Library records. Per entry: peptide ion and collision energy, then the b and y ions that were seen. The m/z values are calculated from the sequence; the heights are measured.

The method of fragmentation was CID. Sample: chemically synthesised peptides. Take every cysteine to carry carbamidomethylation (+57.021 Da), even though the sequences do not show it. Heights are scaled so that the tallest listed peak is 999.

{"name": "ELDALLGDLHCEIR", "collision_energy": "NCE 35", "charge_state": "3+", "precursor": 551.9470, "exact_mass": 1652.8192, "peakList": {"175.119": [6, "y1"], "209.126": [1, "y3++"], "243.134": [7, "b2"], "288.203": [39, "y2"], "289.142": [4, "y4++"], "357.671": [29, "y5++"], "358.161": [13, "b3"], "414.213": [58, "y6++"], "417.246": [7, "y3"], "429.198": [2, "b4"], "471.727": [77, "y7++"], "500.237": [999, "y8++"], "542.282": [23, "b5"], "556.779": [150, "y9++"], "577.276": [71, "y4"], "613.322": [402, "y10++"], "619.298": [8, "b11++"], "648.840": [48, "y11++"], "655.366": [13, "b6"], "683.819": [7, "b12++"], "706.354": [180, "y12++"], "712.388": [7, "b7"], "714.335": [60, "y5"], "740.361": [1, "b13++"], "762.896": [4, "y13++"], "827.415": [10, "b8"], "827.419": [10, "y6"], "940.499": [1, "b9"], "942.446": [2, "y7"], "999.468": [5, "y8"], "1077.557": [1, "b10"]}}

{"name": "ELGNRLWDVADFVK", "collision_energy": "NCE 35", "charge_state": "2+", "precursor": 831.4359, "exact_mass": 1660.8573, "peakList": {"243.134": [6, "b2"], "246.181": [24, "y2"], "300.155": [3, "b3"], "393.250": [266, "y3"], "397.208": [2, "y7++"], "414.198": [6, "b4"], "435.235": [1, "b7++"], "490.248": [8, "y8++"], "492.749": [17, "b8++"], "508.277": [68, "y4"], "542.283": [54, "b9++"], "546.790": [3, "y9++"], "570.299": [60, "b5"], "579.314": [110, "y5"], "635.315": [111, "b11++"], "678.382": [865, "y6"], "681.862": [17, "y11++"], "683.383": [69, "b6"], "708.849": [89, "b12++"], "710.373": [48, "y12++"], "758.383": [57, "b13++"], "766.915": [359, "y13++"], "793.409": [99, "y7"], "869.463": [121, "b7"], "979.488": [75, "y8"], "984.490": [999, "b8"], "1083.558": [152, "b9"], "1092.572": [57, "y9"], "1154.595": [117, "b10"], "1248.674": [10, "y10"], "1269.622": [531, "b11"], "1416.691": [194, "b12"], "1419.738": [13, "y12"], "1515.759": [215, "b13"], "1532.822": [3, "y13"]}}

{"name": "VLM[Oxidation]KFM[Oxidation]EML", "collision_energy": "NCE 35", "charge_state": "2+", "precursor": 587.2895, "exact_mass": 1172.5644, "peakList": {"213.160": [180, "b2"], "263.142": [25, "y2"], "360.195": [28, "b3"], "392.185": [18, "y3"], "456.222": [248, "b7++"], "481.213": [124, "y7++"], "488.290": [12, "b4"], "521.742": [999, "b8++"], "537.755": [130, "y8++"], "539.220": [18, "y4"], "635.359": [21, "b5"], "686.289": [20, "y5"], "782.394": [57, "b6"], "814.384": [69, "y6"], "911.437": [124, "b7"], "961.419": [618, "y7"], "1042.477": [70, "b8"], "1074.503": [19, "y8"]}}

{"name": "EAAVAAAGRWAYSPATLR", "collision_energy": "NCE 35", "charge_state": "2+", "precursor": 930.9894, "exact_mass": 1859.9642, "peakList": {"272.124": [37, "b3"], "288.203": [35, "y2"], "371.193": [51, "b4"], "389.251": [63, "y3"], "442.230": [26, "b5"], "460.288": [47, "y4"], "492.257": [5, "b10++"], "513.267": [34, "b6"], "557.341": [328, "y5"], "584.304": [171, "b7"], "609.307": [54, "b12++"], "610.830": [26, "y10++"], "641.325": [23, "b8"], "644.373": [328, "y6"], "652.823": [38, "b13++"], "674.860": [55, "y12++"], "701.349": [47, "b14++"], "710.378": [31, "y13++"], "736.868": [26, "b15++"], "745.897": [110, "y14++"], "787.392": [30, "b16++"], "797.426": [328, "b9"], "807.436": [389, "y7"], "866.468": [999, "y17++"], "878.473": [493, "y8"], "983.506": [82, "b10"], "1054.543": [170, "b11"], "1064.552": [533, "y9"], "1217.606": [447, "b12"], "1220.653": [23, "y10"], "1277.675": [58, "y11"], "1304.638": [412, "b13"], "1401.691": [14, "b14"], "1419.749": [7, "y13"], "1472.728": [123, "b15"], "1490.786": [32, "y14"], "1573.776": [102, "b16"], "1660.892": [40, "y16"], "1686.860": [273, "b17"]}}

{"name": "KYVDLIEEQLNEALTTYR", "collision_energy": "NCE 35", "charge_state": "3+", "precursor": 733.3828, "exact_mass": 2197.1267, "peakList": {"220.119": [2, "y3++"], "292.166": [18, "b2"], "310.176": [18, "b5++"], "327.184": [25, "y5++"], "338.182": [138, "y2"], "391.234": [36, "b3"], "427.224": [58, "y7++"], "431.239": [21, "b7++"], "439.230": [310, "y3"], "484.246": [92, "y8++"], "495.761": [56, "b8++"], "506.261": [62, "b4"], "540.278": [844, "y4"], "559.790": [137, "b9++"], "616.332": [311, "b10++"], "619.345": [163, "b5"], "653.362": [600, "y5"], "669.338": [443, "y11++"], "673.354": [279, "b11++"], "724.399": [999, "y6"], "732.429": [6, "b6"], "773.393": [426, "b13++"], "790.402": [177, "y13++"], "829.935": [769, "b14++"], "846.944": [71, "y14++"], "853.441": [405, "y7"], "861.472": [192, "b7"], "880.459": [431, "b15++"], "904.457": [105, "y15++"], "930.983": [125, "b16++"], "967.484": [375, "y8"], "990.514": [94, "b8"], "1012.515": [149, "b17++"], "1035.523": [125, "y17++"], "1080.568": [82, "y9"], "1118.573": [151, "b9"], "1208.627": [24, "y10"], "1231.657": [107, "b10"], "1337.670": [22, "y11"], "1345.700": [16, "b11"], "1466.712": [1, "y12"], "1474.742": [9, "b12"], "1545.780": [4, "b13"], "1658.864": [1, "b14"]}}

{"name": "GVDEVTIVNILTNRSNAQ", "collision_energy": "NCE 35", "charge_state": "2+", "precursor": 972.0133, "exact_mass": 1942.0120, "peakList": {"272.124": [1, "b3"], "332.156": [9, "y3"], "401.167": [34, "b4"], "419.188": [32, "y4"], "500.235": [45, "b5"], "575.290": [147, "y5"], "601.283": [46, "b6"], "615.333": [9, "y11++"], "689.333": [195, "y6"], "714.367": [129, "b7"], "722.399": [4, "y13++"], "762.923": [86, "b14++"], "771.934": [13, "y14++"], "790.380": [444, "y7"], "806.439": [45, "b15++"], "813.435": [147, "b8"], "836.455": [61, "y15++"], "863.460": [147, "b16++"], "893.968": [12, "y16++"], "898.979": [999, "b17++"], "903.464": [361, "y8"], "927.478": [63, "b9"], "943.503": [116, "y17++"], "1016.548": [93, "y9"], "1040.562": [212, "b10"], "1130.591": [482, "y10"], "1153.646": [226, "b11"], "1229.660": [392, "y11"], "1254.694": [96, "b12"], "1342.744": [81, "y12"], "1368.737": [79, "b13"], "1443.791": [133, "y13"], "1524.838": [239, "b14"], "1542.860": [14, "y14"], "1611.870": [95, "b15"], "1671.902": [1, "y15"], "1725.913": [18, "b16"], "1786.929": [1, "y16"], "1796.950": [10, "b17"]}}

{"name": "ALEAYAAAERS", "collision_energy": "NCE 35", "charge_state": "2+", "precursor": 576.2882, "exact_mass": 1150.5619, "peakList": {"185.128": [172, "b2"], "262.151": [231, "y2"], "302.656": [1, "y6++"], "314.171": [193, "b3"], "385.208": [314, "b4"], "391.194": [474, "y3"], "419.706": [15, "y8++"], "462.231": [809, "y4"], "533.268": [860, "y5"], "540.770": [16, "y10++"], "548.271": [615, "b5"], "604.305": [999, "y6"], "619.309": [719, "b6"], "690.346": [765, "b7"], "761.383": [463, "b8"], "767.368": [715, "y7"], "838.405": [411, "y8"], "890.425": [351, "b9"], "967.448": [354, "y9"], "1046.526": [39, "b10"], "1080.532": [1, "y10"]}}

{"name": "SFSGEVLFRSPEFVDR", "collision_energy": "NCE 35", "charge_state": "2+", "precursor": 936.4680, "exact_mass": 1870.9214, "peakList": {"290.146": [8, "y2"], "322.140": [4, "b3"], "379.161": [10, "b4"], "389.214": [17, "y3"], "503.259": [11, "y8++"], "508.204": [25, "b5"], "512.267": [3, "b9++"], "536.283": [377, "y4"], "576.793": [30, "y9++"], "604.309": [3, "b11++"], "607.272": [26, "b6"], "633.336": [55, "y10++"], "665.325": [30, "y5"], "668.830": [15, "b12++"], "682.870": [461, "y11++"], "720.356": [37, "b7"], "742.364": [19, "b13++"], "747.391": [22, "y12++"], "762.378": [271, "y6"], "775.902": [60, "y13++"], "791.899": [10, "b14++"], "819.418": [82, "y14++"], "849.410": [413, "y7"], "849.412": [413, "b15++"], "867.425": [16, "b8"], "892.952": [53, "y15++"], "1005.511": [22, "y8"], "1023.526": [265, "b9"], "1110.558": [147, "b10"], "1152.580": [7, "y9"], "1207.611": [33, "b11"], "1265.664": [13, "y10"], "1336.653": [495, "b12"], "1364.732": [4, "y11"], "1483.722": [99, "b13"], "1493.775": [1, "y12"], "1550.796": [3, "y13"], "1582.790": [79, "b14"], "1637.828": [1, "y14"], "1697.817": [999, "b15"]}}

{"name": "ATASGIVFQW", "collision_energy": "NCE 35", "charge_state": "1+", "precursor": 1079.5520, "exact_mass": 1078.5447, "peakList": {"331.161": [1, "b4"], "333.156": [30, "y2"], "388.183": [7, "b5"], "480.224": [75, "y3"], "501.267": [130, "b6"], "579.293": [144, "y4"], "600.335": [404, "b7"], "692.377": [32, "y5"], "747.404": [456, "b8"], "749.398": [72, "y6"], "836.430": [153, "y7"], "875.462": [999, "b9"], "907.467": [153, "y8"], "1008.515": [7, "y9"]}}

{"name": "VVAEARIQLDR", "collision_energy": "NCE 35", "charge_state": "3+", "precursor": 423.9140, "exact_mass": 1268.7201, "peakList": {"145.577": [1, "y2++"], "175.119": [24, "y1"], "199.144": [999, "b2"], "202.119": [3, "y3++"], "266.148": [1, "y4++"], "270.181": [100, "b3"], "290.146": [5, "y2"], "313.685": [19, "b6++"], "322.690": [4, "y5++"], "370.227": [16, "b7++"], "399.224": [62, "b4"], "400.741": [48, "y6++"], "403.230": [40, "y3"], "434.256": [18, "b8++"], "436.259": [435, "y7++"], "470.261": [12, "b5"], "490.798": [2, "b9++"], "500.780": [479, "y8++"], "531.289": [16, "y4"], "548.311": [29, "b10++"], "585.833": [538, "y10++"], "626.362": [5, "b6"], "644.373": [11, "y5"], "739.446": [2, "b7"], "867.505": [1, "b8"]}}

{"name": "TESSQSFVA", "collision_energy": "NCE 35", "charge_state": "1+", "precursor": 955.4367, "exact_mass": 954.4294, "peakList": {"318.130": [29, "b3"], "336.192": [1, "y3"], "405.162": [11, "b4"], "423.224": [1, "y4"], "533.220": [108, "b5"], "551.282": [39, "y5"], "620.252": [92, "b6"], "638.314": [49, "y6"], "725.346": [68, "y7"], "767.321": [404, "b7"], "854.389": [5, "y8"], "866.389": [999, "b8"]}}

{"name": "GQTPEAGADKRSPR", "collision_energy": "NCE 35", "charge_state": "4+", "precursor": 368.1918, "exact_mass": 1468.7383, "peakList": {"172.440": [1, "y4+++"], "175.119": [3, "y1"], "180.106": [2, "y3++"], "186.087": [82, "b2"], "215.138": [238, "y5+++"], "253.480": [4, "y6+++"], "258.156": [5, "y4++"], "272.172": [5, "y2"], "277.159": [6, "y7+++"], "287.135": [23, "b3"], "296.167": [47, "y8+++"], "319.846": [212, "y9+++"], "322.204": [150, "y5++"], "362.860": [3, "y10+++"], "371.188": [1, "b11+++"], "379.717": [8, "y6++"], "384.188": [1, "b4"], "395.211": [338, "y11+++"], "400.199": [1, "b12+++"], "415.236": [19, "y7++"], "428.893": [999, "y12+++"], "432.549": [6, "b13+++"], "443.746": [103, "y8++"], "478.228": [12, "b10++"], "479.265": [61, "y9++"], "513.230": [8, "b5"], "543.786": [5, "y10++"], "556.278": [1, "b11++"], "584.267": [1, "b6"], "592.313": [9, "y11++"], "599.794": [1, "b12++"], "643.400": [4, "y5"], "827.353": [6, "b9"], "829.464": [1, "y7"]}}

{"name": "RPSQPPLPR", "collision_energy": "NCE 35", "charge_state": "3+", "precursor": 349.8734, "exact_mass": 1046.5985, "peakList": {"136.589": [2, "y2++"], "171.100": [1, "b3++"], "175.119": [2, "y1"], "193.132": [1, "y3++"], "235.130": [40, "b4++"], "241.658": [6, "y4++"], "254.161": [149, "b2"], "272.172": [81, "y2"], "283.656": [53, "b5++"], "290.184": [999, "y5++"], "332.182": [19, "b6++"], "341.193": [11, "b3"], "354.214": [4, "y6++"], "385.256": [20, "y3"], "388.724": [19, "b7++"], "397.730": [78, "y7++"], "437.251": [1, "b8++"], "469.252": [429, "b4"], "482.309": [167, "y4"], "566.305": [1, "b5"], "579.361": [152, "y5"], "776.441": [1, "b7"]}}

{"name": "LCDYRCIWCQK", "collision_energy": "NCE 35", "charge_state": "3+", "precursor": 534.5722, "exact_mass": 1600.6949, "peakList": {"274.122": [85, "b2"], "275.171": [12, "y2"], "311.144": [5, "y4++"], "354.660": [11, "b5++"], "367.686": [2, "y5++"], "389.149": [66, "b3"], "434.676": [17, "b6++"], "435.202": [47, "y3"], "447.702": [3, "y6++"], "491.218": [41, "b7++"], "525.752": [50, "y7++"], "584.257": [11, "b8++"], "607.284": [249, "y8++"], "621.281": [111, "y4"], "664.797": [999, "y9++"], "708.313": [7, "b5"], "728.302": [10, "b10++"], "734.365": [8, "y5"], "744.813": [627, "y10++"], "868.344": [13, "b6"], "894.396": [12, "y6"], "981.428": [10, "b7"], "1167.507": [3, "b8"], "1327.538": [1, "b9"], "1328.587": [1, "y9"]}}